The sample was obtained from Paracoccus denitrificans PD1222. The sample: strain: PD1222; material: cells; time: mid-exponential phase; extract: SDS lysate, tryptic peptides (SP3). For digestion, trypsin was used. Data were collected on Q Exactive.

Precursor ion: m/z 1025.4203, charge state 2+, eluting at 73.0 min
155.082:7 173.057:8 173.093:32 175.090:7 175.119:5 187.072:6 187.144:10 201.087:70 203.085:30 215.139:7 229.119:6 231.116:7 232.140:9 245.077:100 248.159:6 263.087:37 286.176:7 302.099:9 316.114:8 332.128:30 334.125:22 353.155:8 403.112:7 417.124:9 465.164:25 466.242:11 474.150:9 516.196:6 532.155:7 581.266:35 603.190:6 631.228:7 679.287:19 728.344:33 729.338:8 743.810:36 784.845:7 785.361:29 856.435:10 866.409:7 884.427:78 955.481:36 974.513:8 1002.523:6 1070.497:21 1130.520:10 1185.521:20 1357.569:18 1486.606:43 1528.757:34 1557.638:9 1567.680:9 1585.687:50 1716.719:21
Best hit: ASHGLDFGVADDGDEVMAED (firm, 99%)
Formula: C84H124N22O36S
Calculated mass: 2048.8269 Da
Precursor error: -0.4 ppm
Intensity explained: 84%
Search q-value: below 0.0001
Protein: Protein RecA (recA, P95469)
Residues: 337-356
Organism: Paracoccus denitrificans
Labelled peaks: DG internal = 173.06; AE-CO internal = 173.09; MA-CO internal = 175.09; AD internal = 187.07; AE internal = 201.09; MA internal = 203.09; LD internal = 229.12; VM internal = 231.12; y2-H2O = 245.08; y2 = 263.09; ADD internal = 302.10; y3-H2O = 316.11; MAE internal = 332.13; y3 = 334.13; b4 = 353.16; DDGD internal = 403.11; DGDE internal = 417.12; y4 = 465.16; b5 = 466.24; b6 = 581.27; b14++ = 679.29; b7 = 728.34; b15++ = 743.81; b8 = 785.36; a9 = 856.44; b9-H2O = 866.41; b9 = 884.43; b10 = 955.48; b11 = 1070.50; b12 = 1185.52; b14 = 1357.57; b15 = 1486.61; b16-H2O = 1567.68; b16 = 1585.69; b17 = 1716.72